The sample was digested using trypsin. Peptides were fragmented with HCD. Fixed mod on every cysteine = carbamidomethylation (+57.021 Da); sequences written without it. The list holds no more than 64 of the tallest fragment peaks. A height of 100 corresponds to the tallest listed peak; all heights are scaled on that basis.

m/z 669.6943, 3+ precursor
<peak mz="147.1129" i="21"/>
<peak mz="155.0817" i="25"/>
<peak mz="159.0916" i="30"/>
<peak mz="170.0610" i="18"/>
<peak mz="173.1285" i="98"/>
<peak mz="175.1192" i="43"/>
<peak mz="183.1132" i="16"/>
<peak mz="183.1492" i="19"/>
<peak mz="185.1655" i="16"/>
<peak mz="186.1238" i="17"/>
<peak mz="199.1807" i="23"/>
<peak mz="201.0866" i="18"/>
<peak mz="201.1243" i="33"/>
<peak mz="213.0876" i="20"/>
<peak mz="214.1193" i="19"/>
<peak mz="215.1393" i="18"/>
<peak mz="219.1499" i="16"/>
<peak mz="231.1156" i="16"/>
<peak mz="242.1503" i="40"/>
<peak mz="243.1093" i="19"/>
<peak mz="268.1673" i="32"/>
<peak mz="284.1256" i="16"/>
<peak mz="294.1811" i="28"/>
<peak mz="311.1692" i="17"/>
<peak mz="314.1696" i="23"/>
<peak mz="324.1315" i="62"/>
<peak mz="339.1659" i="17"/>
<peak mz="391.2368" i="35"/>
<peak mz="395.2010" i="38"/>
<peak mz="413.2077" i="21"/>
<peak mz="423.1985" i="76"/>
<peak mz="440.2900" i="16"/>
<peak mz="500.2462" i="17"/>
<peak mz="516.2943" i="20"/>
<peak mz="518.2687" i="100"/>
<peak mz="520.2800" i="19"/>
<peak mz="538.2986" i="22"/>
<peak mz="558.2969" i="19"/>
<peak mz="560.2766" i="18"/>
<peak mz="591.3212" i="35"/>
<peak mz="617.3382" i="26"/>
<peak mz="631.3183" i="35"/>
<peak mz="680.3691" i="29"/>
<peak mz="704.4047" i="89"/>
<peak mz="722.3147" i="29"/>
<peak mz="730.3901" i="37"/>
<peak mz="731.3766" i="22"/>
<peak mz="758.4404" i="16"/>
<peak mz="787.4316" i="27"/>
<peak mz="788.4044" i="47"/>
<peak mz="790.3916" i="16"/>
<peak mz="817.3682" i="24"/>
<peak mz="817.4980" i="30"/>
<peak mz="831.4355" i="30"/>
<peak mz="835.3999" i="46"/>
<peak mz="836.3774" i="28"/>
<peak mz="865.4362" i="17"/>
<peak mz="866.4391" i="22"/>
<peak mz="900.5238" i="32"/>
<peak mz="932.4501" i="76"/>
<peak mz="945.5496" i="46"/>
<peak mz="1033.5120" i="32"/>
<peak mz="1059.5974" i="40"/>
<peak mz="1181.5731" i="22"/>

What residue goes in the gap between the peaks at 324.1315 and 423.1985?
It works out to 99.0670, which fits valine (V) (residue mass 99.0684).

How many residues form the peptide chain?
19 residues.

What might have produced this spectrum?
GEHVPDSILNGAILAEMLK
Confidence: 0.99

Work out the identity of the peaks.
y(1) at 147.11 | internal GAI at 242.15 | internal NGA at 243.11 | b(3) at 324.13 | y(3) at 391.24 | internal PDSI at 413.21 | b(4) at 423.20 | y(4) at 520.28 | b(11)++ at 560.28 | y(5) at 591.32 | y(6) at 704.40 | b(7) at 722.31 | y(7) at 817.50 | b(8) at 835.40 | b(17)-H2O++ at 865.44 | y(9) at 945.55 | y(10) at 1059.60

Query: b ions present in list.
b3, b4, b7, b8 and b11.

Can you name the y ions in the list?
y1, y3, y4, y5, y6, y7, y9 and y10.

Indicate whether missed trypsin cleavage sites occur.
Count: 0.